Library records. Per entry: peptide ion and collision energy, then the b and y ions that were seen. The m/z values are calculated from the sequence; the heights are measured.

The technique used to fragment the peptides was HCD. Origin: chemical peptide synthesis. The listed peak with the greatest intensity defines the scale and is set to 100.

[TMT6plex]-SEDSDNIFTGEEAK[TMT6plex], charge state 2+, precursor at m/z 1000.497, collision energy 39
317.202; 28 <b1+> | 376.276; 67 <y1+> | 446.245; 32 <b2+> | 447.313; 63 <y2+> | 561.272; 100 <b3+> |
576.355; 35 <y3+> | 648.304; 11 <b4+> | 705.398; 11 <y4+> | 762.419; 34 <y5+> | 763.331; 80 <b5+> |
863.467; 32 <y6+> | 877.374; 77 <b6+> | 990.458; 31 <b7+> | 1010.536; 30 <y7+> | 1123.620; 6 <y8+> |
1137.526; 13 <b8+> | 1237.663; 11 <y9+> | 1295.595; 3 <b10+> | 1352.690; 2 <y10+> | 1424.638; 4 <b11+> |
1439.722; 6 <y11+> | 1553.680; 2 <b12+> | 1624.718; 1 <b13+>

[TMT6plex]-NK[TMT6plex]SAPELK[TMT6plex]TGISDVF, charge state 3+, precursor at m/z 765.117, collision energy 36
166.086; 21 <y1+> | 265.155; 8 <y2+> | 344.213; 8 <b1+> | 351.239; 12 <b2++> | 394.755; 42 <b3++> |
430.274; 100 <b4++> | 543.321; 38 <b6++> | 599.863; 12 <b7++> | 778.492; 17 <b8++> | 788.503; 8 <b3+> |
829.016; 4 <b9++> | 857.527; 12 <b10++> | 859.540; 12 <b4+> | 914.069; 8 <b11++> | 1015.098; 33 <b13++> |
1085.635; 4 <b6+> | 1095.625; 4 <y8+> | 1434.804; 8 <y11+>

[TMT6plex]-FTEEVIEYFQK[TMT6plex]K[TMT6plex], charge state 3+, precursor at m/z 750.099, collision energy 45
367.270; 2 <y2++> | 376.276; 33 <y1+> | 377.239; 30 <b1+> | 431.300; 3 <y3++> | 478.286; 17 <b2+> |
504.834; 3 <y4++> | 586.366; 4 <y5++> | 607.329; 39 <b3+> | 650.887; 2 <y6++> | 733.534; 13 <y2+> |
736.371; 100 <b4+> | 835.440; 58 <b5+> | 861.592; 7 <y3+> | 948.524; 22 <b6+> | 1008.661; 9 <y4+> |
1077.567; 25 <b7+> | 1171.724; 7 <y5+> | 1240.630; 6 <b8+> | 1300.767; 6 <y6+> | 1387.698; 2 <b9+> |
1413.851; 4 <y7+>

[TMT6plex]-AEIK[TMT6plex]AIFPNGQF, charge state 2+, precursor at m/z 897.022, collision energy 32
166.086; 1 <y1+> | 294.145; 3 <y2+> | 301.207; 8 <b1+> | 351.166; 2 <y3+> | 430.250; 16 <b2+> |
465.209; 1 <y4+> | 542.860; 71 <b6++> | 562.262; 42 <y5+> | 616.394; 100 <b7++> | 664.921; 4 <b8++> |
709.330; 20 <y6+> | 721.942; 28 <b9++> | 750.453; 21 <b10++> | 814.482; 38 <b11++> | 900.592; 23 <b4+> |
971.629; 39 <b5+> | 1084.713; 45 <b6+> | 1231.781; 42 <b7+> | 1250.709; 3 <y9+> | 1363.794; 3 <y10+> |
1442.877; 2 <b9+> | 1492.836; 2 <y11+> | 1499.899; 1 <b10+>

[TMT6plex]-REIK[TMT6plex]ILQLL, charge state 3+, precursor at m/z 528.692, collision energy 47
132.102; 41 <y1+> | 193.639; 18 <b1++> | 245.186; 22 <y2+> | 258.161; 21 <b2++> | 314.703; 5 <b3++> |
386.271; 30 <b1+> | 493.332; 92 <b4++> | 515.314; 7 <b2+> | 535.381; 5 <y7++> | 549.874; 100 <b5++> |
606.416; 81 <b6++> | 628.398; 21 <b3+> | 670.445; 32 <b7++> | 985.656; 5 <b4+> | 1098.740; 4 <b5+>

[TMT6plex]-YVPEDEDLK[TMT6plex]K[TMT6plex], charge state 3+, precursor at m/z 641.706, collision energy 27
376.276; 8 <y1+> | 393.234; 14 <b1+> | 423.812; 100 <y3++> | 481.326; 9 <y4++> | 492.302; 31 <b2+> |
545.847; 80 <y5++> | 603.361; 16 <y6++> | 716.408; 56 <y8++> | 718.397; 4 <b4+> | 765.943; 21 <y9++> |
774.422; 7 <b9++> | 833.424; 27 <b5+> | 1077.494; 24 <b7+>

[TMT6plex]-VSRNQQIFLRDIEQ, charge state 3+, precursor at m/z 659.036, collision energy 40
147.076; 100 <y1+> | 276.119; 9 <y2+> | 286.690; 41 <b3++> | 329.239; 41 <b1+> | 343.711; 32 <b4++> |
407.740; 26 <b5++> | 416.271; 35 <b2+> | 471.770; 76 <b6++> | 528.312; 100 <b7++> | 572.372; 9 <b3+> |
601.846; 100 <b8++> | 658.388; 41 <b9++> | 660.331; 18 <y5+> | 686.415; 15 <b4+> | 736.438; 6 <b10++> |
773.415; 29 <y6+> | 780.418; 6 <y12++> | 793.952; 9 <b11++> | 814.473; 12 <b5+> | 823.934; 26 <y13++> |
920.484; 56 <y7+> | 942.532; 6 <b6+> | 1033.568; 32 <y8+> | 1055.616; 6 <b7+> | 1161.626; 15 <y9+> |
1289.685; 6 <y10+>

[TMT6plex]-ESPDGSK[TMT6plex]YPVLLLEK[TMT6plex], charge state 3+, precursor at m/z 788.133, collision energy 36
359.213; 41 <b1+> | 376.276; 100 <y1+> | 446.245; 28 <b2+> | 505.318; 26 <y2+> | 520.849; 2 <y7++> |
580.322; 31 <b7++> | 618.402; 31 <y3+> | 658.325; 81 <b4+> | 661.853; 43 <b8++> | 710.380; 10 <b9++> |
731.486; 26 <y4+> | 759.914; 43 <b10++> | 816.456; 36 <b11++> | 844.570; 31 <y5+> | 853.037; 79 <y11++> |
872.998; 21 <b12++> | 910.550; 14 <y12++> | 929.540; 10 <b13++> | 943.639; 5 <y6+> | 959.077; 21 <y13++> |
994.061; 14 <b14++> | 1002.593; 19 <y14++> | 1040.692; 43 <y7+> | 1159.636; 3 <b7+> | 1203.755; 12 <y8+>

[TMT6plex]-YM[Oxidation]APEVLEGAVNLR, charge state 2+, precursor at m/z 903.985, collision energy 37
175.119; 88 <y1+> | 288.203; 12 <y2+> | 393.234; 100 <b1+> | 402.246; 12 <y3+> | 501.314; 9 <y4+> |
540.269; 35 <b2+> | 572.352; 15 <y5+> | 611.306; 21 <b3+> | 629.373; 74 <y6+> | 708.359; 6 <b4+> |
758.416; 21 <y7+> | 837.401; 18 <b5+> | 871.500; 74 <y8+> | 936.470; 26 <b6+> | 970.568; 29 <y9+> |
1049.554; 9 <b7+> | 1099.611; 9 <y10+> | 1196.663; 100 <y11+> | 1235.618; 6 <b9+> | 1267.700; 47 <y12+> |
1306.655; 6 <b10+> | 1414.736; 6 <y13+> | 1519.766; 6 <b12+> | 1632.850; 9 <b13+>

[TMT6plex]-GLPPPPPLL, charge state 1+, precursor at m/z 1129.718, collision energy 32
245.186; 1 <y2+> | 287.192; 7 <b1+> | 342.239; 11 <y3+> | 400.276; 45 <b2+> | 439.292; 61 <y4+> |
497.328; 35 <b3+> | 536.344; 100 <y5+> | 594.381; 7 <b4+> | 633.397; 58 <y6+> | 730.450; 57 <y7+>

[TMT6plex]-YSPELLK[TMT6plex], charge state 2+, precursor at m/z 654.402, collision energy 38
366.247; 6 <y4++> | 376.276; 99 <y1+> | 393.234; 100 <b1+> | 414.773; 3 <y5++> | 480.266; 92 <b2+> |
489.360; 48 <y2+> | 577.318; 2 <b3+> | 602.444; 35 <y3+> | 706.361; 35 <b4+> | 731.486; 9 <y4+> |
819.445; 27 <b5+> | 828.539; 65 <y5+> | 915.571; 35 <y6+> | 932.529; 16 <b6+>

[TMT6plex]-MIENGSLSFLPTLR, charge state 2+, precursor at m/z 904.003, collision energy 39
175.119; 49 <y1+> | 288.203; 8 <y2+> | 361.211; 100 <b1+> | 389.251; 3 <y3+> | 474.295; 35 <b2+> |
486.303; 35 <y4+> | 599.388; 10 <y5+> | 603.337; 31 <b3+> | 717.380; 12 <b4+> | 746.456; 6 <y6+> |
774.402; 10 <b5+> | 833.488; 12 <y7+> | 861.434; 22 <b6+> | 946.572; 8 <y8+> | 974.518; 10 <b7+> |
1033.604; 6 <y9+> | 1061.550; 19 <b8+> | 1090.625; 12 <y10+> | 1204.668; 21 <y11+> | 1208.618; 13 <b9+> |
1321.702; 10 <b10+> | 1333.711; 19 <y12+> | 1446.795; 17 <y13+> | 1632.887; 5 <b13+>

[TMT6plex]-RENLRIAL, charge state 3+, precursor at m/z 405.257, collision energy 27
132.102; 100 <y1+> | 193.639; 17 <b1++> | 203.139; 52 <y2+> | 258.161; 24 <b2++> | 315.182; 14 <b3++> |
371.724; 21 <b4++> | 449.775; 21 <b5++> | 472.324; 21 <y4+> | 541.835; 14 <b7++> | 585.408; 21 <y5+> |
699.451; 24 <y6+> | 828.494; 10 <y7+>

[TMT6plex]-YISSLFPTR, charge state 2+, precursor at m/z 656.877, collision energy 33
175.119; 100 <y1+> | 276.167; 3 <y2+> | 373.219; 34 <y3+> | 393.234; 86 <b1+> | 506.318; 37 <b2+> |
520.288; 13 <y4+> | 593.350; 13 <b3+> | 633.372; 8 <y5+> | 680.382; 31 <b4+> | 720.404; 9 <y6+> |
793.466; 50 <b5+> | 807.436; 27 <y7+> | 920.520; 27 <y8+> | 940.534; 48 <b6+> | 1138.635; 7 <b8+>